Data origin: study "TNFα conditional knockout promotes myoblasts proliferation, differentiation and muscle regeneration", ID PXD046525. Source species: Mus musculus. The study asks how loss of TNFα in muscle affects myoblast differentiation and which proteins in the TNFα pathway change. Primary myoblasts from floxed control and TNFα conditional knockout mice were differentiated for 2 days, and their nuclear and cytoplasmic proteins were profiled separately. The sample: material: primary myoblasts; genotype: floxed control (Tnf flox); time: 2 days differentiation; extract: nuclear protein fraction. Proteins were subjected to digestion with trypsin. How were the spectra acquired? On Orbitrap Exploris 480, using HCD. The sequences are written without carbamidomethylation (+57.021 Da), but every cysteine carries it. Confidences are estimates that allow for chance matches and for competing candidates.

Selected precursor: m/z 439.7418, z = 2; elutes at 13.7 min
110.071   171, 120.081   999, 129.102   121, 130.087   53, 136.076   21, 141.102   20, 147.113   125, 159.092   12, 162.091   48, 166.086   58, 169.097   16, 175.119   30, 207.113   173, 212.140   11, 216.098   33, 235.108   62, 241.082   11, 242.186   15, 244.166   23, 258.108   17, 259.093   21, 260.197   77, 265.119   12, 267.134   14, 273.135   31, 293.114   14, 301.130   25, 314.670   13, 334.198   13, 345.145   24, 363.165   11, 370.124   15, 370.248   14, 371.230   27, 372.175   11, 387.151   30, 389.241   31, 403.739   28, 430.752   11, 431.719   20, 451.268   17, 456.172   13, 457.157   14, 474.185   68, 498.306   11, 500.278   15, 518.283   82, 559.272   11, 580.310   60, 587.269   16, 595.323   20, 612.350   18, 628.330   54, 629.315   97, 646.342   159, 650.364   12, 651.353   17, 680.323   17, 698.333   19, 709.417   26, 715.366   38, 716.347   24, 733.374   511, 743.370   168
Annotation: y(1) at 166.09, y(2) at 267.13, b(2) at 242.19, b(3) at 370.25, b(4) at 498.31, b(5) at 612.35, y(3)-H2O at 363.17, b(5)-NH3 at 595.32, immonium F at 120.08
Sequence: KIQQNTF
Reliability: fair, 65%
Precursor neutral mass: 877.469 Da